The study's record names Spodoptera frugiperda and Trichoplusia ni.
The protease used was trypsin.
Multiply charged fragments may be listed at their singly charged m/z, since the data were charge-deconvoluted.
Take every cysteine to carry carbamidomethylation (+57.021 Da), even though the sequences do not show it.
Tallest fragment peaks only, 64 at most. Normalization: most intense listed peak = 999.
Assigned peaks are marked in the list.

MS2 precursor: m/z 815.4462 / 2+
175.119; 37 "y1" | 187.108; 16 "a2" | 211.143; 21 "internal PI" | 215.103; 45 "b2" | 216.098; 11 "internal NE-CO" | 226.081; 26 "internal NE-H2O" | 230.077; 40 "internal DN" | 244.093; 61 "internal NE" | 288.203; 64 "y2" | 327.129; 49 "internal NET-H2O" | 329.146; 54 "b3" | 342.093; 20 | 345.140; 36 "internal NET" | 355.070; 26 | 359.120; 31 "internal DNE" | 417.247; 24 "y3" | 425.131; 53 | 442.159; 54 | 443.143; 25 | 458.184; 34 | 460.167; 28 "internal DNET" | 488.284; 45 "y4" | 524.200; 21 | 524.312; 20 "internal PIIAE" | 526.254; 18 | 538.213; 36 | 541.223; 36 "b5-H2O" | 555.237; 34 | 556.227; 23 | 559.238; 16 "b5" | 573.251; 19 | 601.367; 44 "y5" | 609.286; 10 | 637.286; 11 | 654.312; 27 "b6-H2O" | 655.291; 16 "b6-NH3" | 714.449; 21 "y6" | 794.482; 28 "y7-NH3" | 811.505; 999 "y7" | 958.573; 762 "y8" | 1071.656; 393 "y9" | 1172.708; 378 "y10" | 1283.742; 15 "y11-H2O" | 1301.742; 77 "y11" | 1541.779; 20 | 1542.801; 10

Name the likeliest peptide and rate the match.
  VDNETLFPIIAELR, 99%

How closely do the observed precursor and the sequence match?
The theoretical value, m/z 815.4460, yields a relative error of +0.3 ppm.

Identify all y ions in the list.
y1, y2, y3, y4, y5, y6, y7, y8, y9, y10 and y11.

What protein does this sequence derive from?
Xaa-Pro dipeptidase (LOC113496035, A0A7E5VRI6, Trichoplusia ni), residues 225 to 238.